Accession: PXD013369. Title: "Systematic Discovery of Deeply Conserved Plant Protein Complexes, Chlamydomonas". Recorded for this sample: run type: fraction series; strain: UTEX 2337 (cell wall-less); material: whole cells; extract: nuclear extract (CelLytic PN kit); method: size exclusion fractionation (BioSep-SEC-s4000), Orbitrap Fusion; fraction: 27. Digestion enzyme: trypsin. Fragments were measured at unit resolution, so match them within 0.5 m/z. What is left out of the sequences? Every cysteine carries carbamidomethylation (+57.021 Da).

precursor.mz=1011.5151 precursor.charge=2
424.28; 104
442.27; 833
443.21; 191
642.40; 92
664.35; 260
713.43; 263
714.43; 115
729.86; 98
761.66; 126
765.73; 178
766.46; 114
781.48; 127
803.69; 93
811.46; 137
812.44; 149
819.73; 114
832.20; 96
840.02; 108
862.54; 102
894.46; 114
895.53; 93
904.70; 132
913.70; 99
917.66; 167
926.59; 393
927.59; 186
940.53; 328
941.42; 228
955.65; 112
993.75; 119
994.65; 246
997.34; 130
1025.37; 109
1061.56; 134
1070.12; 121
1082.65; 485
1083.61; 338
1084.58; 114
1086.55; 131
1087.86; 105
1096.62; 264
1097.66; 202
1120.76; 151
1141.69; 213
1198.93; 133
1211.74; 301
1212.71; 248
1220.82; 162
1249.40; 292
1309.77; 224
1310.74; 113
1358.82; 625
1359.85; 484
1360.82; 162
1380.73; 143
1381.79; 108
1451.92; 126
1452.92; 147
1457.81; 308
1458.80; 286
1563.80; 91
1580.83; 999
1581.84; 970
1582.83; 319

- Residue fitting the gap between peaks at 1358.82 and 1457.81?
  The spacing comes out at 98.99. That corresponds to valine (V), residue mass 99.07.

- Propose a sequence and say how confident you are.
  GKYSEVFEGVNVAAEPPTK
ID confidence: 99%

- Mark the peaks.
  y_4 (442.27), y_4 M+1 (443.21), y_6 (642.40), b_6 (664.35), y_7 (713.43), y_7 M+1 (714.43), b_7 (811.46), y_8 (812.44), y_9 (926.59), y_9 M+1 (927.59), b_8 (940.53), b_8 M+1 (941.42), y_11 (1082.65), y_11 M+1 (1083.61), b_10 (1096.62), b_10 M+1 (1097.66), y_12 (1211.74), y_12 M+1 (1212.71), b_12 (1309.77), b_12 M+1 (1310.74), y_13 (1358.82), y_13 M+1 (1359.85), b_13 (1380.73), b_13 M+1 (1381.79), b_14 (1451.92), y_14 (1457.81), y_14 M+1 (1458.80), b_15-17 (1563.80), b_15 (1580.83), b_15 M+1 (1581.84)

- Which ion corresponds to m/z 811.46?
  m/z 811.46 is b_7: the first 7 residues (GKYSEVF), charge 1+.